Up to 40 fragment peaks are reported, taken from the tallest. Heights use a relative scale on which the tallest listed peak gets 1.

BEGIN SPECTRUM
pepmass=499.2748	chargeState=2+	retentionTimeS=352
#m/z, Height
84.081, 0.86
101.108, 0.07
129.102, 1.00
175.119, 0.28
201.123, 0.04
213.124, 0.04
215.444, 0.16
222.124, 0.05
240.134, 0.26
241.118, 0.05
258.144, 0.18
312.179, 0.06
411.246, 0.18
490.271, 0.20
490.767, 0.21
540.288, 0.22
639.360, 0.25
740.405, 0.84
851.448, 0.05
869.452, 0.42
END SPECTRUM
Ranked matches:
#1 KETVEVHR [99%]
Formula: C42H72N14O14
Precursor error: -0.2 ppm
Explained intensity: 76%
Backbone bonds with an ion: 7 of 7
Protein: GntR-family transcriptional regulator (FRAAL3126, Q0RL35)
Interpreted peaks: 84.08 imm(K-NH3) | 740.41 y6 | 869.45 y7 | 175.12 y1 | 240.13 b2-H2O | 639.36 y5 | 540.29 y4 | 490.77 parent-NH3 2+ | 490.27 parent-H2O 2+ | 411.25 y3 | 258.14 b2 | 101.11 a1 | 312.18 y2 | 241.12 b2-NH3 | 201.12 int(TV)

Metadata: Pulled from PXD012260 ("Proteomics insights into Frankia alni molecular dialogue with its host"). The biological material was derived from Frankia alni ACN14a. Sample conditions: strain: ACN14a. Peptides were generated by digestion with trypsin. Measured on Q Exactive.